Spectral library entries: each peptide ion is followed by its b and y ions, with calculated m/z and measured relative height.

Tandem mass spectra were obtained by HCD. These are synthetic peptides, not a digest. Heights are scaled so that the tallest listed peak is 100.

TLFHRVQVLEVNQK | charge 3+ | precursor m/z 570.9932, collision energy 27
147.113[3] = y1, 215.139[20] = b2, 275.171[2] = y2
362.207[2] = b3, 389.214[3] = y3, 441.751[10] = b7++
488.283[5] = y4, 491.285[7] = b8++, 547.827[5] = b9++
606.857[8] = y10++, 612.348[13] = b10++, 617.325[8] = y5
661.883[7] = b11++, 675.386[36] = y11++, 718.904[5] = b12++
730.409[7] = y6, 748.920[100] = y12++, 782.933[2] = b13++
805.462[3] = y13++, 829.478[5] = y7

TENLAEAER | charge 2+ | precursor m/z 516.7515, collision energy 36
175.119[30] = y1, 231.098[58] = b2, 304.162[6] = y2
345.140[27] = b3, 375.199[31] = y3, 458.225[3] = b4
504.241[37] = y4, 575.278[100] = y5, 688.362[37] = y6
802.405[98] = y7, 931.448[5] = y8

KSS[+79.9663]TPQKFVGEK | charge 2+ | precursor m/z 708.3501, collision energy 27
147.113[27] = y1, 216.134[30] = b2, 276.155[15] = y2
333.177[57] = y3, 354.208[8] = y6++, 432.245[21] = y4
484.180[11] = b4, 517.287[18] = y9++, 579.314[31] = y5
600.787[24] = y10++, 635.297[28] = b11++, 709.292[12] = b6
837.387[19] = b7, 932.520[100] = y8, 1033.568[63] = y9
1083.523[22] = b9, 1200.566[12] = y10

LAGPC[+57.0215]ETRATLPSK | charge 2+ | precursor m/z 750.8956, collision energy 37
147.113[29] = y1, 185.128[14] = b2, 234.145[43] = y2
242.150[7] = b3, 331.198[100] = y3, 443.216[1] = b8++
444.282[8] = y4, 529.258[2] = b10++, 581.798[2] = y10++
616.366[2] = y6, 630.324[14] = y11++, 658.835[19] = y12++
694.354[11] = y13++, 772.468[3] = y7, 873.515[7] = y8
885.425[5] = b8, 956.462[1] = b9, 1002.558[9] = y9
1057.510[26] = b10, 1162.589[11] = y10, 1170.594[27] = b11
1259.641[9] = y11, 1316.663[16] = y12, 1354.678[4] = b13
1387.700[4] = y13

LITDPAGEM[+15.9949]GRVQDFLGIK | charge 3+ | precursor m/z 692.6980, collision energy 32
147.113[15] = y1, 227.175[44] = b2, 260.197[6] = y2
317.218[20] = y3, 328.223[5] = b3, 430.302[7] = y4
443.250[4] = b4, 577.371[19] = y5, 640.345[4] = y11++
692.398[7] = y6, 704.866[2] = y12++, 733.377[13] = y13++
768.896[11] = y14++, 817.422[100] = y15++, 820.456[2] = y7
874.935[10] = y16++, 919.525[2] = y8, 925.459[42] = y17++
982.001[2] = y18++, 1132.647[1] = y10, 1279.683[1] = y11
1465.747[1] = y13

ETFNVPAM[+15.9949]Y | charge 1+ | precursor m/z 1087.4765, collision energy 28
329.117[18] = y2, 400.154[5] = y3, 492.209[8] = b4
497.206[100] = y4, 591.277[9] = b5, 596.275[6] = y5
906.403[1] = b8

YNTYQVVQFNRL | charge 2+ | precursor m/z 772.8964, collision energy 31
278.114[68] = b2, 288.203[9] = y2, 379.161[39] = b3
402.246[16] = y3, 502.288[2] = y8++, 542.225[4] = b4
549.314[36] = y4, 670.283[4] = b5, 677.373[69] = y5
769.352[5] = b6, 776.441[100] = y6, 875.510[78] = y7
1003.568[88] = y8, 1166.632[44] = y9, 1267.679[37] = y10
1381.722[5] = y11

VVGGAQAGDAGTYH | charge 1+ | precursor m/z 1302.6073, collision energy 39
156.077[100] = y1, 199.144[6] = b2, 256.166[2] = b3
313.187[5] = b4, 319.140[35] = y2, 384.224[5] = b5
420.188[8] = y3, 477.209[10] = y4, 512.283[3] = b6
548.246[13] = y5, 583.320[1] = b7, 663.273[3] = y6
720.295[5] = y7, 791.332[3] = y8

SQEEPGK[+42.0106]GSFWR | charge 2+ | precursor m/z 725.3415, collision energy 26
175.119[3] = y1, 216.098[32] = b2, 345.140[19] = b3
361.198[2] = y2, 474.183[17] = b4, 488.754[30] = y8++
508.267[3] = y3, 553.275[2] = y9++, 595.299[3] = y4
617.796[1] = y10++, 652.320[18] = y5, 798.363[5] = b7
822.426[2] = y6, 879.447[6] = y7, 976.500[100] = y8
1105.542[16] = y9, 1234.585[23] = y10

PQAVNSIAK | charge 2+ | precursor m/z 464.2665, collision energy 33
147.113[61] = y1, 218.150[65] = y2, 226.119[80] = b2
297.156[42] = b3, 331.234[17] = y3, 396.224[20] = b4
418.266[15] = y4, 510.267[9] = b5, 532.309[30] = y5
597.299[23] = b6, 631.377[28] = y6, 702.414[100] = y7
830.473[49] = y8

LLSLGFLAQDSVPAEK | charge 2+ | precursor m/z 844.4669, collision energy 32
147.113[5] = y1, 227.175[19] = b2, 276.155[7] = y2
314.207[16] = b3, 347.193[5] = y3, 444.245[100] = y4
484.313[1] = b5, 543.314[5] = y5, 630.346[9] = y6
631.381[4] = b6, 745.373[10] = y7, 873.431[9] = y8
944.468[23] = y9, 1057.552[13] = y10, 1204.621[7] = y11
1261.642[17] = y12, 1374.726[3] = y13, 1461.758[7] = y14

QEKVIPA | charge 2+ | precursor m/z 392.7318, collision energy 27
187.108[100] = y2, 258.108[2] = b2, 300.192[2] = y3
328.703[4] = y6++, 386.203[2] = b3, 485.272[11] = b4
527.355[1] = y5, 598.356[12] = b5